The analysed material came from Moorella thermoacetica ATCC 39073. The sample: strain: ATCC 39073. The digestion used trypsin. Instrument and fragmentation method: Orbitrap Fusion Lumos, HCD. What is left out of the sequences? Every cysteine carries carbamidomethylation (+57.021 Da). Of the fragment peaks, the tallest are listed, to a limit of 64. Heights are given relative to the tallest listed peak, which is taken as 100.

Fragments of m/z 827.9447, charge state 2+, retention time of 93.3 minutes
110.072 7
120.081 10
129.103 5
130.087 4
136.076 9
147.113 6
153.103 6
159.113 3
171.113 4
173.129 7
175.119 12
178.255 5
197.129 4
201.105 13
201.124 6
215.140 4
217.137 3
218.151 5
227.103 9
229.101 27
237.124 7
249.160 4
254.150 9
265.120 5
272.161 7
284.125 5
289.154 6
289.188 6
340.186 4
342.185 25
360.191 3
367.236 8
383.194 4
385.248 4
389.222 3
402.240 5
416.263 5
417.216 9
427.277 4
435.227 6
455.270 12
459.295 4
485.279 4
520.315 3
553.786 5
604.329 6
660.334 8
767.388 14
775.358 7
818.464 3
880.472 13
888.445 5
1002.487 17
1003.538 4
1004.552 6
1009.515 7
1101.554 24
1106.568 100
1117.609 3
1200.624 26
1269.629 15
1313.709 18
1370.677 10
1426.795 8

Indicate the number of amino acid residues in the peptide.
A total of 14 residues.

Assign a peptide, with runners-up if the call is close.
PMIIVVNIDEDQLR
Probability correct: 99%
Next best: none

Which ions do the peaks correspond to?
175.12 [y1+], 201.11 [a2+], 229.10 [b2+], 342.19 [b3+], 416.26 [y3+], 427.28 [a4+], 455.27 [b4+], 660.33 [y5+], 775.36 [y6+], 888.45 [y7+], 1002.49 [y8+], 1101.55 [y9+], 1200.62 [y10+], 1313.71 [y11+], 1426.80 [y12+]